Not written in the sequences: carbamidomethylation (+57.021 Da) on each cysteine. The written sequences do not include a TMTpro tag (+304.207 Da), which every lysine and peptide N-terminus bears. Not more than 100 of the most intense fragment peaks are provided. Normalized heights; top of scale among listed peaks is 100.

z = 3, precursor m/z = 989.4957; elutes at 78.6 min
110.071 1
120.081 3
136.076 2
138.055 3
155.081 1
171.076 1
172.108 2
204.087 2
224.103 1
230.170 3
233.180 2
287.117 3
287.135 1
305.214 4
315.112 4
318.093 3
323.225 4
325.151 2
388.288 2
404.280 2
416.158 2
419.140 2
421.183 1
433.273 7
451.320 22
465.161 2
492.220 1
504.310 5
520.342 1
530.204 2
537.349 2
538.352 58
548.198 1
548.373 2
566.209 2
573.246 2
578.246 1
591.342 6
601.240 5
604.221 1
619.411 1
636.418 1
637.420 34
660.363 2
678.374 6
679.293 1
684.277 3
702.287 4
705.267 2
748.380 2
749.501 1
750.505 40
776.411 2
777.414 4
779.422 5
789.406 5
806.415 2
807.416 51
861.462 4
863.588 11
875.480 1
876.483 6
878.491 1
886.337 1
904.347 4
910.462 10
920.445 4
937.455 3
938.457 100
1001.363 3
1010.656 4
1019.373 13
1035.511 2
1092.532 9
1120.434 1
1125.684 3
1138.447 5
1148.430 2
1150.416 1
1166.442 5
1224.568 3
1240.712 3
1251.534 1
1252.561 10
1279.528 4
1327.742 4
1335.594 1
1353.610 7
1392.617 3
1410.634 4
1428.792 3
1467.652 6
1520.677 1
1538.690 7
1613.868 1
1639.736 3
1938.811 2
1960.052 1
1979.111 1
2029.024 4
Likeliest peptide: QASSEMPGCTGGATSDDFILVSK
Probability: 0.99
Modified residues: only the fixed ones; Elemental formula: C113[13C]14H206N28[15N]4O44S2; Explained intensity: 78%; Bond coverage: 22 of 22; Measured neutral mass: 2965.465 Da; Order not shown by the fragments: none
Annotated peaks:
mz,ion
120.08,imm(F)
155.08,internal PG
287.14,internal TGGA
305.21,intact tag
315.11,internal PGC
318.09,internal SDD
416.16,internal PGCT
419.14,internal TSDD
433.27,b1
451.32,y1
465.16,internal SDDF
504.31,b2
520.34,y2-H2O
530.20,internal PGCTGG
538.35,y2
591.34,b3
619.41,y3-H2O
637.42,y3
660.36,b4-H2O
678.37,b4
750.51,y4
779.42,a5
789.41,b5-H2O
807.42,b5
863.59,y5
910.46,a6
920.45,b6-H2O
938.46,b6
1010.66,y6
1035.51,b7
1092.53,b8
1125.68,y7
1224.57,a9
1240.71,y8
1252.56,b9
1327.74,y9
1335.59,b10-H2O
1353.61,b10
1392.62,b11-H2O
1410.63,b11
1428.79,y10
1467.65,b12
1520.68,b13-H2O
1538.69,b13
1613.87,y13
1639.74,b14
1938.81,b17-H2O
2029.02,y17

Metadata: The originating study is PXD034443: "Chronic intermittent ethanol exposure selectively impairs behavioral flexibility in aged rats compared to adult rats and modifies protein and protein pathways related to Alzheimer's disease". Sample source (organism): Rattus norvegicus. Recorded for this sample: material: hippocampus; time: aged (70 weeks old at start); tmt mix: ethanol gavage and water gavage rats; fraction: 21. Protease: trypsin. The instrument was Q Exactive HF.